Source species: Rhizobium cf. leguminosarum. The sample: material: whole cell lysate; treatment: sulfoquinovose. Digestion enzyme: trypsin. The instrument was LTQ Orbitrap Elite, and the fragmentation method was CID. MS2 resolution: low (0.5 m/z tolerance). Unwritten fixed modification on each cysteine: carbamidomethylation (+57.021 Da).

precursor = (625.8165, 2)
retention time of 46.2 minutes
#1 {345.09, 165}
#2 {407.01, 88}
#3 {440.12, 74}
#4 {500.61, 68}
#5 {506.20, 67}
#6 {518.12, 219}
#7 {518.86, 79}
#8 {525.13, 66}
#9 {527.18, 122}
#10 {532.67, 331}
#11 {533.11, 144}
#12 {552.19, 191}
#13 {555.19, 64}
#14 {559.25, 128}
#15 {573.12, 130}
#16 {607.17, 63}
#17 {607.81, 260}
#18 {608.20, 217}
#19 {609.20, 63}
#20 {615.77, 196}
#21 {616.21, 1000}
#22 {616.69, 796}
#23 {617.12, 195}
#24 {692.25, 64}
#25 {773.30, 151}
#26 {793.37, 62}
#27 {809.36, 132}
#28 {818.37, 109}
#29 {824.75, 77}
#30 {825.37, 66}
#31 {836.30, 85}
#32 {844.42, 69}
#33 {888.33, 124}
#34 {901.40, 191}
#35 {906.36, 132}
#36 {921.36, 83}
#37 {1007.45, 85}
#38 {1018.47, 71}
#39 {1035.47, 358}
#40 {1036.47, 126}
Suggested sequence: DAYGADVTITPK (50%); alternatively DAYGADVTLTPK (50%)
Mass alone cannot separate the I and L versions.
What each peak is, assuming the first: 345.09: y3, 559.25: y5, 773.30: y7, 844.42: y8, 901.40: y9, 532.67: y10^2, 407.01: b4, 692.25: b7, 793.37: b8, 906.36: b9, 1007.45: b10, 440.12: y4-H2O, 888.33: b9-H2O, 616.69: precursor-H2O^2